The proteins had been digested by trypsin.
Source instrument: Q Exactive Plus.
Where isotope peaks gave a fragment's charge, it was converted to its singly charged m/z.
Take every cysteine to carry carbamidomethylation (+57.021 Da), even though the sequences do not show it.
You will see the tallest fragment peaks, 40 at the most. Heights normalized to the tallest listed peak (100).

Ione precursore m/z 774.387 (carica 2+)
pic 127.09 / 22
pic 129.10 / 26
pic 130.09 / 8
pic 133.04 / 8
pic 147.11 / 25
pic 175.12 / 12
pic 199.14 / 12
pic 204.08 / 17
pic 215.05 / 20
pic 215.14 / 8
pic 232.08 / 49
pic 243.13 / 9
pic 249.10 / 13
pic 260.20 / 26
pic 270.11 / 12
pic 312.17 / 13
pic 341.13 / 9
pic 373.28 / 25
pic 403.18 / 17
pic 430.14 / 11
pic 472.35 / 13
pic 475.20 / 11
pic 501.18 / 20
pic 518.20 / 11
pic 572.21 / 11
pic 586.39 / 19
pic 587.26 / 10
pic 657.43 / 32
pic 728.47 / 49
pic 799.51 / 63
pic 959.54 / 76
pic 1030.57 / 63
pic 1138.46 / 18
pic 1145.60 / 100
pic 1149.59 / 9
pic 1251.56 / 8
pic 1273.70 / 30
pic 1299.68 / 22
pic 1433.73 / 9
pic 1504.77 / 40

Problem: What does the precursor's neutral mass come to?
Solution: First m/z − 1.00728, then × 2: 1546.759 Da.

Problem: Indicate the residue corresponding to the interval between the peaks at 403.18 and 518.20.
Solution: It works out to 115.02, which fits aspartate (D) (residue mass 115.03).

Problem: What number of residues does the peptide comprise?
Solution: Its length is 14 residues.

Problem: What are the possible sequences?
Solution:
  ACK[Carbamyl]DACAAANVLLK | 90%

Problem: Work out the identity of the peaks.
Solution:
129.10  y_1-H2O
130.09  y_1-NH3
133.04  imm. C(cam)
147.11  y_1
204.08  a_2
232.08  b_2
260.20  y_2
373.28  y_3
403.18  b_3
472.35  y_4
501.18  b_4-NH3
518.20  b_4
572.21  b_5-NH3
586.39  y_5
657.43  y_6
728.47  y_7
799.51  y_8
959.54  y_9
1030.57  y_10
1145.60  y_11
1299.68  y_12-NH3

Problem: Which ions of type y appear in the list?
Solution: y1, y2, y3, y4, y5, y6, y7, y8, y9, y10 and y11.

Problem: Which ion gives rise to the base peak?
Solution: The signal at m/z 1145.60 is annotated y_11: the last 11 residues (DACAAANVLLK), charge 1+.

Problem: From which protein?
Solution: Deoxyribose-phosphate aldolase (deoC, A0A6S5K3D7), residues 165 to 178; number of other genes with the same peptide: 1.

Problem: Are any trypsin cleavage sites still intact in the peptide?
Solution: It has none.